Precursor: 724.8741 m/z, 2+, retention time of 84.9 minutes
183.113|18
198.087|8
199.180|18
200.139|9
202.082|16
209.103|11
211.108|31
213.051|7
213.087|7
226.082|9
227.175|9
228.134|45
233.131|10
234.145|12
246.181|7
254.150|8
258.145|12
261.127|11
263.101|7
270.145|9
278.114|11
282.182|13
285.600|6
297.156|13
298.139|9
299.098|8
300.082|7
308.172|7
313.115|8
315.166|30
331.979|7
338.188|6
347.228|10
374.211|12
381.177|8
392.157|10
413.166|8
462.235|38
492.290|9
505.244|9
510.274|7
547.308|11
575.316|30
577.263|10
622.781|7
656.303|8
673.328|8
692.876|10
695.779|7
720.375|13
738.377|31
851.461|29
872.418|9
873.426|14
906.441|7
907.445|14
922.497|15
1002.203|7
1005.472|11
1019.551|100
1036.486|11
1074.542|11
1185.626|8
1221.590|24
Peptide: LNSDPALYNNLSK
Estimated probability: 99%
Modified residues: none; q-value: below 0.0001; Source protein: VpsC protein (vpsC, Q8KFK1); Protein positions: 255-267; Species: Chlorobaculum tepidum; Precursor neutral mass: 1447.734 Da; Order not fixed by the main ion series: L1-N2, S12-K13
Fragment annotation:
234.145: y2
347.228: y3
575.316: y5
738.377: y6
851.461: y7
922.497: y8
1019.551: y9
510.274: y9++
228.134: b2
315.166: b3
211.108: b2-NH3
297.156: b3-H2O
298.139: b3-NH3
413.166: b4-NH3
200.139: a2
202.082: internal NS
213.087: internal DP
278.114: internal YN
282.182: internal PAL
392.157: internal YNN
462.235: internal ALYN
505.244: internal LYNN
673.328: internal PALYNN

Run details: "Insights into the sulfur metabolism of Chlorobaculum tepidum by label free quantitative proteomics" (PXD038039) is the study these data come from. The specimen is from Chlorobaculum tepidum TLS. Proteins were subjected to digestion with trypsin. The data were collected using HCD fragmentation.